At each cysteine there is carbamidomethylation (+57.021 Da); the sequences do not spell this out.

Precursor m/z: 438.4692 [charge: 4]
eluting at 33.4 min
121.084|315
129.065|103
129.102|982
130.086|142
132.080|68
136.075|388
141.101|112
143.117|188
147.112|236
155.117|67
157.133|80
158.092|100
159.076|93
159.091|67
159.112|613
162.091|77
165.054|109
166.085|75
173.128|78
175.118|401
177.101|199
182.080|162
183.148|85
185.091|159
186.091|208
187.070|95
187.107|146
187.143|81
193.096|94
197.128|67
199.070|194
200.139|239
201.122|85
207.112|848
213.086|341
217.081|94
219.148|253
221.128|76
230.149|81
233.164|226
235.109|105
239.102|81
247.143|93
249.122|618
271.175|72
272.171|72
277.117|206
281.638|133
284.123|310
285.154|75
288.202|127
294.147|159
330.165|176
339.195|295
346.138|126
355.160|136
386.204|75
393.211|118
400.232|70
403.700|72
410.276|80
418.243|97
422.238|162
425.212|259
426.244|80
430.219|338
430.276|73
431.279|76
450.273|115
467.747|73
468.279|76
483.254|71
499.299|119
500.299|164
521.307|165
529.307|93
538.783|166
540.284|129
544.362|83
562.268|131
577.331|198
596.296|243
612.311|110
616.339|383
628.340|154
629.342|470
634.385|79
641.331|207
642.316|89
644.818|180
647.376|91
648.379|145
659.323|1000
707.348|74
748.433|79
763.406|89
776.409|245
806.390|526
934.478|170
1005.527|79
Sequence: FESVPDAAKFPHSYR (almost certain)
Modifications: none | Elemental formula: C81H115N21O23 | Monoisotopic mass: 1749.8475 Da | Precursor error: +0.1 ppm | Explained intensity: 34% | Bonds covered: 12 of 14 | Organism: Phaeodactylum tricornutum | Observed mass: 1749.848 Da | Order taken from the database: F1-E2, S3-V4
What each peak is:
y5: 659.32
a2: 249.12
y6: 806.39
y1: 175.12
Imm-Y: 136.08
y11+++: 430.22
PDA internal: 284.12
y3: 425.21
y10++: 596.30
b2: 277.12
y11++: 644.82
y5++: 330.17
y7: 934.48
y9++: 538.78
PDAA internal: 355.16
y4++: 281.64
y4: 562.27
b3-H2O: 346.14
y1-NH3: 158.09
AAKF internal: 418.24
y8: 1005.53
DAAK internal: 386.20
b13++: 707.35
y7++: 467.75
y6++: 403.70
AAK internal: 271.18
PDAAK internal: 483.25

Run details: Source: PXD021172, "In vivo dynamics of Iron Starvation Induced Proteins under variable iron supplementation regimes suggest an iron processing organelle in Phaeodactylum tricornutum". Species sampled: Phaeodactylum tricornutum. The digestion used trypsin. Instrument used: Q Exactive Plus.